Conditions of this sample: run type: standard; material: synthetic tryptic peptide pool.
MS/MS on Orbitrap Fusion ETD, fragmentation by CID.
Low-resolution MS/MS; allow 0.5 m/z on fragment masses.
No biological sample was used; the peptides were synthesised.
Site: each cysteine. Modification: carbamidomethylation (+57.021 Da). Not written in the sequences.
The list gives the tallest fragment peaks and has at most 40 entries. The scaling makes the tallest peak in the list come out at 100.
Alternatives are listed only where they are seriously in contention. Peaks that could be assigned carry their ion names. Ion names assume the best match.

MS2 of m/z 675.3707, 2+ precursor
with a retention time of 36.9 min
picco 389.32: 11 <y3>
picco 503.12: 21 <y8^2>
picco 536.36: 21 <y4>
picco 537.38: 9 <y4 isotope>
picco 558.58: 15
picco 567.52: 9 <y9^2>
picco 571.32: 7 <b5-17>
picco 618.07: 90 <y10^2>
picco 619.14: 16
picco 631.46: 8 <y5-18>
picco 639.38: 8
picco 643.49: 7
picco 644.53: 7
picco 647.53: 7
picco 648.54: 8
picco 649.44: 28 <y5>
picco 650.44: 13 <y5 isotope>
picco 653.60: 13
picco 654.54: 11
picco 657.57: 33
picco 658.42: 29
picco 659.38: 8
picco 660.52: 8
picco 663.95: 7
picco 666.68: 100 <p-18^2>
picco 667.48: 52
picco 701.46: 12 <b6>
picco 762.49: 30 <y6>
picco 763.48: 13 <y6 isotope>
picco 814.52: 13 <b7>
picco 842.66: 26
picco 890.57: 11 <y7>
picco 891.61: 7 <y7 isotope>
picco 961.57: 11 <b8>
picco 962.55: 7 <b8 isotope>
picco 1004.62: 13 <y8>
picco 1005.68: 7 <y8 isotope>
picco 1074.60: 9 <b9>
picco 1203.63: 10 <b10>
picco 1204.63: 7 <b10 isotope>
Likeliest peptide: DTENKILFLEK [99%]
Mods: none
Monoisotopic mass: 1348.7238 Da
Precursor error: +2.2 ppm
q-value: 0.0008
Residues whose order the peaks leave open: none